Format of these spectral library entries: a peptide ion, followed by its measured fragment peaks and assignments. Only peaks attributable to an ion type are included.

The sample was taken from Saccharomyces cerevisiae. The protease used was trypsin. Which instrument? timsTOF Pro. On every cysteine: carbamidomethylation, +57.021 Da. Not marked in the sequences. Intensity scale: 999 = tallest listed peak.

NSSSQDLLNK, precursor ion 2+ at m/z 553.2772
261.155:215 y2;
289.111:153 b3;
358.135:185 b4-H2O;
374.239:389 y3;
496.252:405 y9++;
601.217:331 b6-H2O;
602.348:441 y5;
730.401:188 y6;
817.441:544 y7;
904.474:867 y8;
1105.548:999 parent
Confidence in the match: 0.99

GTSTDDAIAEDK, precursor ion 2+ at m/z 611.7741
228.097:103 b3-H2O;
262.139:85 y2;
316.112:60 internal AED;
329.141:73 b4-H2O;
332.109:65 internal TDD;
373.171:156 y3-H2O;
462.217:999 y4;
489.223:94 y9++;
523.736:355 y10-H2O++;
524.228:88 y10-NH3++;
559.201:119 b6-H2O;
575.301:534 y5;
602.768:382 parent-H2O++;
630.237:155 b7-H2O;
646.340:252 y6;
648.237:126 b7;
761.330:351 b8;
761.364:463 y7;
832.357:80 b9;
876.394:665 y8;
977.437:524 y9;
1064.473:734 y10
Confidence in the match: 0.99

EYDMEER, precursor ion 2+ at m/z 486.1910
265.117:129 a2;
275.101:35 b2-H2O;
279.094:39 internal YD;
287.136:33 y2-NH3;
304.161:169 y2;
390.128:110 b3-H2O;
415.192:62 y3-H2O;
421.669:15 y6++;
433.204:428 y3;
539.177:14 b4;
547.219:15 y4-NH3;
564.242:506 y4;
661.255:110 y5-H2O;
679.269:999 y5;
842.330:122 y6
Confidence in the match: 0.99

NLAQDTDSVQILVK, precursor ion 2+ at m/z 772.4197
228.133:718 b2;
228.168:68 y2-H2O;
246.178:106 y2;
281.161:134 b3-H2O;
299.166:392 b3;
315.126:127 internal AQD;
359.262:251 y3;
410.202:70 b4-NH3;
416.176:166 internal AQDT;
427.224:188 b4;
472.349:346 y4;
542.248:104 b5;
600.405:693 y5;
650.340:396 y12-NH3++;
699.476:176 y6;
763.905:89 parent-NH3++;
786.502:856 y7;
827.346:169 b8-H2O;
845.352:135 b8;
901.534:328 y8;
926.416:96 b9-H2O;
1002.580:309 y9;
1117.606:188 y10;
1227.636:199 y11-H2O;
1245.669:999 y11;
1316.709:787 y12;
1429.783:435 y13
Confidence in the match: 0.99